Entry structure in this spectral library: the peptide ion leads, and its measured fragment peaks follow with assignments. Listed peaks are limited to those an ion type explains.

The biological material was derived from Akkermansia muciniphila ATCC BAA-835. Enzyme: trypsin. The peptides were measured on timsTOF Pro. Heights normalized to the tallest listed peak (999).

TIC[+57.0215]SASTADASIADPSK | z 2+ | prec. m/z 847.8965
248.07 Th, 111 (internal C[+57.0215]S)
331.20 Th, 222 (y3)
347.18 Th, 41 (a3)
375.17 Th, 118 (b3)
428.21 Th, 21 (y4-18)
429.20 Th, 34 (y4-17)
446.23 Th, 121 (y4)
515.23 Th, 239 (b5-18)
517.26 Th, 72 (y5)
533.25 Th, 68 (b5)
602.26 Th, 105 (b6-18)
620.27 Th, 37 (b6)
630.34 Th, 66 (y6)
703.31 Th, 182 (b7-18)
717.37 Th, 73 (y7)
731.84 Th, 38 (y15-18(2+))
788.41 Th, 53 (y8)
797.38 Th, 67 (y16(2+))
903.43 Th, 106 (y9)
907.37 Th, 28 (b9)
974.48 Th, 102 (y10)
978.41 Th, 56 (b10)
1075.52 Th, 52 (y11)
1162.57 Th, 36 (y12)
1178.55 Th, 19 (b12)
1480.65 Th, 999 (y15)
ID confidence: secure, 99%

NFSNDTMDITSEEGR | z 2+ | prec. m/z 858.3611
234.12 Th, 72 (a2)
245.09 Th, 12 (b2-17)
262.12 Th, 49 (b2)
349.15 Th, 118 (b3)
361.18 Th, 34 (y3)
418.15 Th, 30 (internal SNDT)
490.22 Th, 62 (y4)
561.19 Th, 12 (b5-17)
577.26 Th, 155 (y5)
578.21 Th, 56 (b5)
662.24 Th, 55 (b6-17)
678.30 Th, 185 (y6)
679.27 Th, 60 (b6)
727.80 Th, 37 (y13(2+))
791.38 Th, 40 (y7)
792.29 Th, 25 (b7-18)
810.30 Th, 21 (b7)
849.34 Th, 58 (precursor-18(2+))
906.41 Th, 114 (y8)
925.34 Th, 37 (b8)
1037.46 Th, 22 (y9)
1038.42 Th, 45 (b9)
1138.51 Th, 18 (y10)
1139.46 Th, 38 (b10)
1436.59 Th, 33 (y13-18)
1454.60 Th, 95 (y13)
1601.67 Th, 40 (y14)
1715.71 Th, 999 (precursor)
ID confidence: secure, 99%

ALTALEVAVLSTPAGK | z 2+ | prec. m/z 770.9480
204.14 Th, 106 (y2)
268.16 Th, 109 (b3-18)
270.18 Th, 58 (internal VAV)
275.17 Th, 48 (y3)
286.18 Th, 100 (b3)
296.16 Th, 103 (internal ALE-18)
314.17 Th, 88 (internal ALE)
339.20 Th, 196 (b4-18)
357.21 Th, 319 (b4)
372.22 Th, 328 (y4)
413.24 Th, 59 (y9-18(2+))
415.21 Th, 124 (internal TALE)
442.30 Th, 151 (a5)
452.29 Th, 79 (b5-18)
455.26 Th, 82 (y5-18)
470.30 Th, 249 (b5)
473.27 Th, 340 (y5)
536.30 Th, 53 (y11(2+))
542.29 Th, 60 (y6-18)
560.30 Th, 442 (y6)
599.34 Th, 413 (b6)
669.89 Th, 98 (y14-18(2+))
673.39 Th, 444 (y7)
680.40 Th, 132 (b7-18)
698.41 Th, 459 (b7)
761.95 Th, 103 (precursor-18(2+))
762.44 Th, 90 (precursor-17(2+))
825.48 Th, 47 (y9-18)
843.49 Th, 999 (y9)
850.50 Th, 121 (b9-18)
868.51 Th, 226 (b9)
942.56 Th, 473 (y10)
1071.60 Th, 484 (y11)
1151.66 Th, 66 (b12-18)
ID confidence: secure, 99%